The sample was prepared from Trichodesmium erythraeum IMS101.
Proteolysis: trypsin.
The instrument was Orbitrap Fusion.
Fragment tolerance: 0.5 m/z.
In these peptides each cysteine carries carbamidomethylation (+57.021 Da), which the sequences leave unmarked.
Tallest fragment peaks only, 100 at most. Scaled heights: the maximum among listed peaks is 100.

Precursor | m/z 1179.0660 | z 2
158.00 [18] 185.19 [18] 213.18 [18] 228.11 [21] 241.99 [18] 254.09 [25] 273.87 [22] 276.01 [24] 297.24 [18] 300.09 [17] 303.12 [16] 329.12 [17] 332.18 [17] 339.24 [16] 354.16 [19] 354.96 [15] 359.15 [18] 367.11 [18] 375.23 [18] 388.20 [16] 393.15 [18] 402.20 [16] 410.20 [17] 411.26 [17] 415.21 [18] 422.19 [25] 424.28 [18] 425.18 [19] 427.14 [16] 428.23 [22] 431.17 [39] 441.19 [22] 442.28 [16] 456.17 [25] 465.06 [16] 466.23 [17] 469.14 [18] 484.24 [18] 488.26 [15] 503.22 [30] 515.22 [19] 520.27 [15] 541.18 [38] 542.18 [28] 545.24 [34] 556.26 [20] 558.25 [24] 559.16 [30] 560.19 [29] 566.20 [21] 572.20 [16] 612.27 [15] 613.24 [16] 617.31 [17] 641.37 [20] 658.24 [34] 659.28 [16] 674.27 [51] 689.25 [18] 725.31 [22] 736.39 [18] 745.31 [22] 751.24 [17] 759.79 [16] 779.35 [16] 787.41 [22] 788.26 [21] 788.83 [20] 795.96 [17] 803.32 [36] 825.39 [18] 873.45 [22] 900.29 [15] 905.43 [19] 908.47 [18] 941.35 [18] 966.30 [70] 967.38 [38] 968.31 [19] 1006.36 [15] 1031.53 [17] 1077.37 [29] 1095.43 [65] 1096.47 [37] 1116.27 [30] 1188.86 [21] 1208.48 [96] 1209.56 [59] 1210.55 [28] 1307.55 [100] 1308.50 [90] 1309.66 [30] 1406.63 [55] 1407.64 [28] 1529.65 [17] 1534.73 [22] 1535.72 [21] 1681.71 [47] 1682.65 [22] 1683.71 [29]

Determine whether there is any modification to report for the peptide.
No reportable modification.

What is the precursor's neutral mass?
Multiplying (m/z − 1.00728) by 2 gives a neutral mass of 2356.117 Da.

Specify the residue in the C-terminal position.
Residue: arginine (R).

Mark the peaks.
ion	m/z
y1-NH3	158.00
b3-H2O	300.09
y3	303.12
y4	431.17
b5	520.27
b6-H2O	559.16
y5	560.19
b7-H2O	658.24
b7-H2O isotope	659.28
y6	674.27
y7	803.32
y8	966.30
y8 isotope	967.38
y9-H2O	1077.37
y9	1095.43
y9 isotope	1096.47
y10	1208.48
y10 isotope	1209.56
y11	1307.55
y11 isotope	1308.50
y12	1406.63
y12 isotope	1407.64
y13	1534.73
y13 isotope	1535.72
y14	1681.71
y14 isotope	1682.65
b15	1683.71

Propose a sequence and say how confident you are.
ETSTTGVFQVVIEYENEQAGR
Confidence: 0.99
Also possible: none